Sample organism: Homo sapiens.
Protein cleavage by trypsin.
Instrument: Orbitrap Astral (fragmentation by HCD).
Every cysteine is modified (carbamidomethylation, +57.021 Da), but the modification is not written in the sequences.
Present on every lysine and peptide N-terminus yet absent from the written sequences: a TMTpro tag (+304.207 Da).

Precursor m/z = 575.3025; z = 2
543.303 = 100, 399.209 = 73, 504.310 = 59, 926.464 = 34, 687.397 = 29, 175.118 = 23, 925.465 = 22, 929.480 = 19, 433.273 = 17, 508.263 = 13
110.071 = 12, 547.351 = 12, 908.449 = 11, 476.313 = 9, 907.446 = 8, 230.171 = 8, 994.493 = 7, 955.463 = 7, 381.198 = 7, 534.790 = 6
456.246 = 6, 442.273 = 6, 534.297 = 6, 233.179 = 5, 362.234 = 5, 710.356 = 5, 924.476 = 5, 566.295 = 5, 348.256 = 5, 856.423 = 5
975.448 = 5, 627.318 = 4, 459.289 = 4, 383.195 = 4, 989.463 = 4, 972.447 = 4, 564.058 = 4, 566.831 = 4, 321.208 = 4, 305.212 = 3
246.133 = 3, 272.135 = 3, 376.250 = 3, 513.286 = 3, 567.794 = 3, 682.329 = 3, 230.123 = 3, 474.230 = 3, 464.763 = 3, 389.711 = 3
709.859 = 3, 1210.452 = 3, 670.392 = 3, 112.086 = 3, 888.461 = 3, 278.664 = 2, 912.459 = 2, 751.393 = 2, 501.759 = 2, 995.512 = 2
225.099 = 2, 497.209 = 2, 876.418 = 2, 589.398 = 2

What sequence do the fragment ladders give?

A neutral mass of 1148.590 Da follows from the precursor at m/z 575.3025 with charge 2+.

The y series is read from the C-terminus and starts from water plus a proton (19.018):
y1 175.118: +156.100 = R
y3 399.209: +224.091 = a gap (could be H + S, in either order)
y5 627.318: +228.109 = a gap (could be D + L/I, or E + V, or M + P, in either order)
Remainder from the last y ion to MH+: 522.28 = a gap (could be A + M(+15.99), or M + S, after taking off the terminal +304.21, in either order)

b series read N-terminus first; origin at a proton (1.007):
b1 376.250: +375.243 = A with the terminal +304.21
b? 751.393: +375.143 = residues left unassigned
b? 888.461: +137.068 = H
End of the b ladder to MH+ - H2O: 243.13 = a gap (could be R + S, in either order)

From b 376.250, y 627.318 and the neutral mass: 147.04 = M(+15.99)
From b 888.461, y 175.118 and the neutral mass: 87.03 = S

Putting the steps together: AM(+15.99)[gap 228.109]HSR. This is not a full sequence.

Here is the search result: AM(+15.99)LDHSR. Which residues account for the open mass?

LD weighs 228.111, for the gap of 228.109.
The peptide's calculated mass is 1148.593 Da.

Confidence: high
Peak annotations:
175.12,y_1
399.21,y_3
627.32,y_5
376.25,b_1
751.39,b_4
888.46,b_5
381.20,y_3-H2O
497.21,y_4-NH3
710.36,y_6-CH4SO
459.29,b_2-CH4SO
687.40,b_4-CH4SO
348.26,a_1
543.30,precursor-CH4SO^2
566.30,precursor-H2O^2
110.07,immonium H
112.09,immonium R-NH3
305.21,cleaved tag